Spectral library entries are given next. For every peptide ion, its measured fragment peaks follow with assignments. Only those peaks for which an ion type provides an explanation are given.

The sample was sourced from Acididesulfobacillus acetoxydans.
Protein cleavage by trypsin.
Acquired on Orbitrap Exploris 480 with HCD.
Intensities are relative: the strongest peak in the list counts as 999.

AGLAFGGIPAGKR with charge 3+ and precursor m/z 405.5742
101.072	32	a2
120.081	190	imm. F
129.067	48	b2
143.119	100	internal-GL-CO
157.135	41	internal-LA-CO
171.114	59	internal-GL
175.120	77	y1
185.129	31	internal-LA
191.119	142	internal-AF-CO
205.099	31	internal-FG
219.113	51	internal-AF
242.151	189	b3
262.121	126	internal-FGG
264.668	316	y5^2+
333.158	68	internal-AFGG
360.237	59	y3
375.206	27	internal-FGGI
378.232	81	y8^2+
431.275	87	y4
451.767	112	y9^2+
487.285	73	y10^2+
511.302	36	y5-NH3
517.275	89	b6
528.328	999	y5
572.336	26	y12^2+
641.411	26	y6
698.434	70	y7
755.457	345	y8
902.522	41	y9
Confidence: very strong, 99%

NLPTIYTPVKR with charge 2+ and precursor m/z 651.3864
136.077	173	imm. Y
200.141	440	a2
537.822	999	y9^2+
600.385	204	y5
763.453	375	y6
876.532	201	y7
977.577	160	y8
1074.643	480	y9
Confidence: very strong, 99%

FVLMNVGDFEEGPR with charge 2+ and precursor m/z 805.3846
120.081	236	imm. F
217.138	99	internal-LM-CO
219.151	420	a2
245.132	72	internal-LM
246.092	65	internal-MN
247.146	609	b2
329.196	113	y3
359.178	129	internal-LMN
360.229	273	b3
458.241	93	y4
587.280	65	y5
588.287	68	b5-NH3
734.352	263	y6
849.380	120	y7
906.401	999	y8
1005.470	289	y9
1119.513	624	y10
1250.557	472	y11
1363.637	323	y12
Confidence: strong, 90%